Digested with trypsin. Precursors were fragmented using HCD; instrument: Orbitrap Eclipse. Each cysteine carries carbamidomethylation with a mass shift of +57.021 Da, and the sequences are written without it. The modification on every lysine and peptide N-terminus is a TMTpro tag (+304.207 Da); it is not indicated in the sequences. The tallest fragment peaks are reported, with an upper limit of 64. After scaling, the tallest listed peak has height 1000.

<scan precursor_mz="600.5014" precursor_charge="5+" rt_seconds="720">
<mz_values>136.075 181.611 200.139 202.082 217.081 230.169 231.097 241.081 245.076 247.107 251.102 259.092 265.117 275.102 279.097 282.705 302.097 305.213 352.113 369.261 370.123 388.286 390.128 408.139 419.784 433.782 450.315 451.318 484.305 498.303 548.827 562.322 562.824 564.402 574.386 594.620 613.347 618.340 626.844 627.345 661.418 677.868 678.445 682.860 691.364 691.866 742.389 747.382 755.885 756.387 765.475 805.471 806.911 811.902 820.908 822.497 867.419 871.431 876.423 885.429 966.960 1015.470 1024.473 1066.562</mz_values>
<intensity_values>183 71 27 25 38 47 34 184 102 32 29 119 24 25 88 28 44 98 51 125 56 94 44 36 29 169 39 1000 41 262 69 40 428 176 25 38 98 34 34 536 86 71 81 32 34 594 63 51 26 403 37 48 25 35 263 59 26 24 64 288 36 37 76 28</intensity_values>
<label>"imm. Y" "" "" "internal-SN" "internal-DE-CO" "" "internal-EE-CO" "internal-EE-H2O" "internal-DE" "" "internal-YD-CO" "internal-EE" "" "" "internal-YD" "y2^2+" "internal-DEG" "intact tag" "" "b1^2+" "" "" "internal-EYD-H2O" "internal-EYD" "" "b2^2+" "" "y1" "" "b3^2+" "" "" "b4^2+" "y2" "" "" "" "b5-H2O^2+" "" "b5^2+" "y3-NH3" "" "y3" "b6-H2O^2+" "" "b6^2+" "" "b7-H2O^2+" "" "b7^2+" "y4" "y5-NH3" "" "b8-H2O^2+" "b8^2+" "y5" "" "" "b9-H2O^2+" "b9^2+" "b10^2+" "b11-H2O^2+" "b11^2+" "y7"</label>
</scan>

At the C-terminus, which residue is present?
K = lysine.

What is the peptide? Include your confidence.
KEEEEEEEEYDEGSNLK - very high

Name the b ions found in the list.
b1, b2, b3, b4, b5, b6, b7, b8, b9, b10 and b11.

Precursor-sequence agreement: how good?
The calculated m/z is 600.5025, so the error is -1.8 ppm.

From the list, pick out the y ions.
y1, y2, y3, y4, y5 and y7.